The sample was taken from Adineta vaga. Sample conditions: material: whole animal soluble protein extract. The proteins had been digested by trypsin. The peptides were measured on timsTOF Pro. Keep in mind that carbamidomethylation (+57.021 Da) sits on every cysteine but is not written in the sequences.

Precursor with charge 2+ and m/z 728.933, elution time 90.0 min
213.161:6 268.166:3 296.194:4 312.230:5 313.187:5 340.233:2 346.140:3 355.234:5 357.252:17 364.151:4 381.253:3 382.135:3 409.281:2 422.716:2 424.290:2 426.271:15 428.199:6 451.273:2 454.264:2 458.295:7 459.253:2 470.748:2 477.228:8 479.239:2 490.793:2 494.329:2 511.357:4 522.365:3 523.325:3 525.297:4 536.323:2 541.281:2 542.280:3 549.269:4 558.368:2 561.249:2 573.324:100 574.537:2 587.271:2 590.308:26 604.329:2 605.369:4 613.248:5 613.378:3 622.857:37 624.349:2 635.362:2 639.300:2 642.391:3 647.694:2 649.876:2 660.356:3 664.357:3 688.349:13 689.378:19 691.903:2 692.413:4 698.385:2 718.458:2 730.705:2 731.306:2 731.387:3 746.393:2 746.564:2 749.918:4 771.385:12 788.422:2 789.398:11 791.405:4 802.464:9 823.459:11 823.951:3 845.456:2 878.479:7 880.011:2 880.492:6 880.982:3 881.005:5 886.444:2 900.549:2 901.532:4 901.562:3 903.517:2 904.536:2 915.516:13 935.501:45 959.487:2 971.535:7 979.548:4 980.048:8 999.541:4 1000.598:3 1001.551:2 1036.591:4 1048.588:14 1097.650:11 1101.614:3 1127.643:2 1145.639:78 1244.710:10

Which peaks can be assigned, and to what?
[(213.161, "b_2"), (268.166, "int. PLG"), (312.230, "b_3"), (357.252, "y_3"), (409.281, "b_4"), (428.199, "int. PLGC"), (458.295, "y_4"), (459.253, "y_8-18^2+"), (522.365, "b_5"), (541.281, "int. PLGCL"), (573.324, "y_10^2+"), (605.369, "y_5"), (622.857, "y_11^2+"), (688.349, "int. PLGCLF"), (718.458, "y_6"), (878.479, "y_7"), (935.501, "y_8"), (1048.588, "y_9"), (1127.643, "y_10-18"), (1145.639, "y_10"), (1244.710, "y_11")]

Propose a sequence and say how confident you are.
#1 LVVPLGCLFTPLK, 0.99

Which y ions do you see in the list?
y3, y4, y5, y6, y7, y8, y9, y10 and y11.

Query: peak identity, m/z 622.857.
Peak m/z 622.857 -> y_11^2+: the last 11 residues (VPLGCLFTPLK), charge 2+.

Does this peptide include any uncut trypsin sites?
Count: 0.

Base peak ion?
The ion y_10^2+ accounts for m/z 573.324: the last 10 residues (PLGCLFTPLK), charge 2+.